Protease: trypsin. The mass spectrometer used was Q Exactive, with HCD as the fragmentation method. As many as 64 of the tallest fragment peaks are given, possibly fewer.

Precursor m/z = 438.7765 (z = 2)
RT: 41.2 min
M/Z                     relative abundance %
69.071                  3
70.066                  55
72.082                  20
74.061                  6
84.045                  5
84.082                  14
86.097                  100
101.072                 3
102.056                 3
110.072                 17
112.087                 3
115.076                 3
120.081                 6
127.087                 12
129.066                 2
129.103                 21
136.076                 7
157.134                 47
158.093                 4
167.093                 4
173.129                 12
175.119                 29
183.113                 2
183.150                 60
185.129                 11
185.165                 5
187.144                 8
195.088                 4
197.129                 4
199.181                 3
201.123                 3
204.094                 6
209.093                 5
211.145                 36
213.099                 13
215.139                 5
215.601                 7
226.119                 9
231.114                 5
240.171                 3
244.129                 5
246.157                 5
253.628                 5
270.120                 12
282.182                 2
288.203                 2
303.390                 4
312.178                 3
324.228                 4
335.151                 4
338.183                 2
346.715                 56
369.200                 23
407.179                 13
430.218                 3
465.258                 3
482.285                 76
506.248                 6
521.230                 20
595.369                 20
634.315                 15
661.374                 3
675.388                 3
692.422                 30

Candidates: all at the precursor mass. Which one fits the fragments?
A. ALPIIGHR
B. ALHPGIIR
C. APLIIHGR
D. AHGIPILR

Choose A, ALPIIGHR. In terms of matched b and y ions, the counts are 9 for A, 5 for B, 5 for C and 2 for D.

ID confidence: 99%
Peak assignments: 86.097 is L/I immonium; 482.285 is y(4); 183.150 is int(LP-CO); 346.715 is y(6)++; 70.066 is P immonium; 157.134 is a(2); 211.145 is int(LP); 692.422 is y(6); 175.119 is y(1); 369.200 is y(3); 595.369 is y(5); 110.072 is H immonium; 185.129 is b(2); 167.093 is int(GH-CO); 324.228 is int(LPI); 195.088 is int(GH); 158.093 is y(1)-NH3; 112.087 is R-NH3 immonium; 465.258 is y(4)-NH3; 312.178 is y(2); 282.182 is b(3)